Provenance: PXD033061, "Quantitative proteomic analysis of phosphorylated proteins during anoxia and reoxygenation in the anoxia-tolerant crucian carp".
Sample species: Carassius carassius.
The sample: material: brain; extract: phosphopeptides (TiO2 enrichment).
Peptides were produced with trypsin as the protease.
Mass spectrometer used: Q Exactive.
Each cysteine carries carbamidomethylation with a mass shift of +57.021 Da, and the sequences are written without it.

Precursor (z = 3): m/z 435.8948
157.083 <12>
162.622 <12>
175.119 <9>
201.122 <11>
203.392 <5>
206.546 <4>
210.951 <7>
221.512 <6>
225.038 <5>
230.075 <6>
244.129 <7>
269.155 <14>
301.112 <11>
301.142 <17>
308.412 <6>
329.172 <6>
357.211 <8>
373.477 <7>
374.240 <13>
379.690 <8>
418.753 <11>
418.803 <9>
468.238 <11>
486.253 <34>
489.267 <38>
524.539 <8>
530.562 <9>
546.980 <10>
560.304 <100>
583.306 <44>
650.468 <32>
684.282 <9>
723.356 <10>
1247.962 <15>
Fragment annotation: 374.240 y3, 489.267 y4, 560.304 y5, 723.356 y6, 244.129 b2, 357.211 b3, 486.253 b4, 583.306 b5, 468.238 b4-18, 230.075 int DN, 301.112 int ADN
Best candidate: DKLEPYADNLK
Assignment confidence: 0.99
Modified residues: none; Formula: C58H92N14O20; Precursor mass error: +1.0 ppm; Intensity explained: 55%; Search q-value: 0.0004